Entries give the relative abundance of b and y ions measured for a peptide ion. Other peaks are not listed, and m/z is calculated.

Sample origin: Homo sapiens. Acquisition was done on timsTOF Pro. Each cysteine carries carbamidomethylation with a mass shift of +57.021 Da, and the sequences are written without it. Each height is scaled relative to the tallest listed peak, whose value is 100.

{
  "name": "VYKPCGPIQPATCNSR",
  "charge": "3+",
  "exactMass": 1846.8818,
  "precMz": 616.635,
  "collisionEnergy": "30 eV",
  "mz_values": [263.139,391.234,403.185,536.225,637.272,648.317,705.339,708.309,793.382,793.876,805.362,915.476,933.421],
  "intensity_values": [100,41,70,35,37,25,50,48,84,54,76,23,45],
  "ion": ["b2","b3","y7++","y4","y5","b5","b6","y6","y14++","b14++","y7","b8","y8"]
}

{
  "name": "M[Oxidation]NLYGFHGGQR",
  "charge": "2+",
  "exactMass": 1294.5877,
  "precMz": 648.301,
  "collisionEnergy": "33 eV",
  "mz_values": [417.220,554.279,595.254,701.348,758.369,879.382,921.433,1034.517],
  "intensity_values": [70,7,71,100,79,49,40,71],
  "ion": ["y4","y5","b5","y6","y7","b7","y8","y9"]
}

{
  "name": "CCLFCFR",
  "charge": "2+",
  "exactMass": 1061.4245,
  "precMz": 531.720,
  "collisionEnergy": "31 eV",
  "mz_values": [321.069,434.153,482.218,629.286,742.370,902.401],
  "intensity_values": [44,33,28,66,100,21],
  "ion": ["b2","b3","y3","y4","y5","y6"]
}

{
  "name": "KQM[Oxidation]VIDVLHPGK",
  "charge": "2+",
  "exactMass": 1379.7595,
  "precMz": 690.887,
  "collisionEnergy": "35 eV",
  "mz_values": [438.246,650.398,943.528,977.578,1124.613],
  "intensity_values": [66,67,17,60,100],
  "ion": ["y4","y6","b8","y9","y10"]
}